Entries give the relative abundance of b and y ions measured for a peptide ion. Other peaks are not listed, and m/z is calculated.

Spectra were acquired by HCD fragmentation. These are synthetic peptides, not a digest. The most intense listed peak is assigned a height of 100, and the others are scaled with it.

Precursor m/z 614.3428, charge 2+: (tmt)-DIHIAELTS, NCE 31
(207.098, 5) (y2)
(345.197, 3) (b1)
(354.716, 17) (b4 2+)
(390.234, 27) (b5 2+)
(454.756, 100) (b6 2+)
(458.281, 3) (b2)
(511.298, 20) (b7 2+)
(561.821, 5) (b8 2+)
(595.340, 15) (b3)
(708.424, 6) (b4)
(779.461, 3) (b5)
(908.504, 3) (b6)

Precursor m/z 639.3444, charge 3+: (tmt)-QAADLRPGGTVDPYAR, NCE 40
(175.119, 24) (y1)
(246.156, 3) (y2)
(358.229, 12) (b1)
(409.219, 1) (y3)
(429.266, 8) (b2)
(442.761, 4) (b6 2+)
(500.303, 7) (b3)
(506.272, 100) (y4)
(516.759, 2) (y10 2+)
(548.309, 1) (b9 2+)
(598.833, 3) (b10 2+)
(615.330, 46) (b4)
(621.299, 2) (y5)
(648.367, 2) (b11 2+)
(651.352, 11) (y12 2+)
(705.881, 29) (b12 2+)
(728.414, 4) (b5)
(754.407, 3) (b13 2+)
(821.415, 1) (y7)
(835.939, 1) (b14 2+)
(871.457, 1) (b15 2+)
(878.437, 2) (y8)
(935.458, 4) (y9)
(1032.511, 11) (y10)

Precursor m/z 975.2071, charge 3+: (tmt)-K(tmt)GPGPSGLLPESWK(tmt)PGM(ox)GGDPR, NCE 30
(175.119, 4) (y1)
(272.172, 100) (y2)
(576.861, 4) (b8 2+)
(587.428, 4) (b1)
(633.403, 8) (b9 2+)
(644.450, 2) (b2)
(716.864, 1) (y11 2+)
(802.351, 3) (y8)
(829.912, 2) (y13 2+)
(942.996, 2) (y15 2+)
(1061.635, 13) (b14 2+)
(1152.714, 1) (b8)
(1169.097, 1) (y21 2+)
(1265.798, 5) (b9)
(1326.725, 57) (b20 2+)
(1491.894, 1) (b11)